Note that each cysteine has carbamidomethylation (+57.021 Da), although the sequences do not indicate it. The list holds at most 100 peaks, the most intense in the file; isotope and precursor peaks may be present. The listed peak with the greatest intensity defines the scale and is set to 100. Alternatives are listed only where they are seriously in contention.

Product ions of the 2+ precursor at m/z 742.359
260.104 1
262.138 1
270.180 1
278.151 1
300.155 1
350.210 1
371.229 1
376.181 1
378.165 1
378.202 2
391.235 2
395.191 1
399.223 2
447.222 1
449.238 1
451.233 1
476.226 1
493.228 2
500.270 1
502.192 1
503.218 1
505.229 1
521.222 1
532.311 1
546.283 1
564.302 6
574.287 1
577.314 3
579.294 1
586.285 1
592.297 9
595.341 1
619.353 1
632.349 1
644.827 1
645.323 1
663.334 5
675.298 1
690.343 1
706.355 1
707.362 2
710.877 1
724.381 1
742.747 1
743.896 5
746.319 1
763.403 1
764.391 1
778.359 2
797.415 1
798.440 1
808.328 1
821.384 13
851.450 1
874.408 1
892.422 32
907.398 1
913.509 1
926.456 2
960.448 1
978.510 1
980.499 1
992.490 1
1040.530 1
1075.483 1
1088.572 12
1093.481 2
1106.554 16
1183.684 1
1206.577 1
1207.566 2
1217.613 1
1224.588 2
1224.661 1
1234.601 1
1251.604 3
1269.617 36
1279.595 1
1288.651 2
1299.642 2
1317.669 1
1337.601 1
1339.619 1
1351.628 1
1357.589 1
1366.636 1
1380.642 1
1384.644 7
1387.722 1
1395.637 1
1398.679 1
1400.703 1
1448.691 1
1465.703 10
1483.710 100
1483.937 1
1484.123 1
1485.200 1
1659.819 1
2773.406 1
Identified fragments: precursor at 1483.710, y9 at 1269.617, y7 at 892.422, y8 at 1106.554, y6 at 821.384, b4 at 592.297, y10 at 1384.644, a4 at 564.302, b5 at 663.334, y9-H2O at 1251.604, y4 at 577.314, b6 at 778.359, internal DYK(hib) at 493.228, b8 at 1093.481, internal YK(hib) at 378.202, y3 at 391.235, b3 at 378.165, y2 at 278.151, b7 at 907.398, y5 at 706.355, b5-H2O at 645.323, b10 at 1337.601, y10-H2O at 1366.636, b4-H2O at 574.287, y7-H2O at 874.408, internal YK(hib)A at 449.238, internal ADEW at 502.192
Putative peptide: VDYK(hib)ADEWLMK
Chance of being right: 90%
Other contenders: none
PTMs: hydroxyisobutyrylation on K4
Elemental formula: C68H102N14O21S
Theoretical neutral mass: 1482.7065 Da
Explained intensity: 77%
Cleavages seen: 10 of 10
Observed mass: 1482.703 Da

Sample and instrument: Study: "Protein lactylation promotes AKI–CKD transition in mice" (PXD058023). The sample originates from Mus musculus. Experimental condition: material: kidney. Cleavage enzyme: trypsin. These spectra were measured on timsTOF Pro. The peak lists were processed by MaxQuant, which moves fragments of known charge to their 1+ m/z.